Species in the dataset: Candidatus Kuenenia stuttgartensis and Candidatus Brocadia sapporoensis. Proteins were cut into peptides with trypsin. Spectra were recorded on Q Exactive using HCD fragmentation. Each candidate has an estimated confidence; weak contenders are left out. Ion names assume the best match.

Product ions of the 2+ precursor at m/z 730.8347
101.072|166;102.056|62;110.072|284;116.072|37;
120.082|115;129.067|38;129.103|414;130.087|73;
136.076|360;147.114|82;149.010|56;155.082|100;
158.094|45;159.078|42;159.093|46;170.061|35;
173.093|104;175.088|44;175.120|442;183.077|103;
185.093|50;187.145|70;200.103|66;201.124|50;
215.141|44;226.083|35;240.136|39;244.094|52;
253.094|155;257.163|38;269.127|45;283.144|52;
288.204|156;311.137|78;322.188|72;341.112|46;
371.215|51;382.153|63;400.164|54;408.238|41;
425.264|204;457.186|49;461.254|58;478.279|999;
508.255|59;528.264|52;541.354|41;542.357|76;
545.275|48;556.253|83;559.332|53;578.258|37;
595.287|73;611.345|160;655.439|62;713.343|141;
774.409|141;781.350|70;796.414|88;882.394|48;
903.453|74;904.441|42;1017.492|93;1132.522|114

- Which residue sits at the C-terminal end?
  Arginine, written R.

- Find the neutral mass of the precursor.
  By the relation M = (m/z − 1.00728) × 2, M is 1459.655 Da.

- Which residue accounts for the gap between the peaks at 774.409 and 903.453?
  The two peaks differ by 129.044; this matches glutamate (E), residue mass 129.043.

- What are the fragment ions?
  101.07 → imm Q
102.06 → a1
110.07 → imm H
136.08 → imm Y
158.09 → y1-NH3
159.09 → imm W
173.09 → a2
175.12 → y1
183.08 → b2-H2O
288.20 → y2
311.14 → b3-H2O
408.24 → y3-NH3
425.26 → y3
611.35 → y4
774.41 → y5
903.45 → y6
1017.49 → y7
1132.52 → y8

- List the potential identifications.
  EAQDNEYWHLR - 0.99

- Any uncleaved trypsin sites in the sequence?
  No site was missed.

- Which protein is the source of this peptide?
  Alternative oxidase (KsCSTR_27790, Q1Q0P4, Kuenenia stuttgartiensis), residues 91 to 101.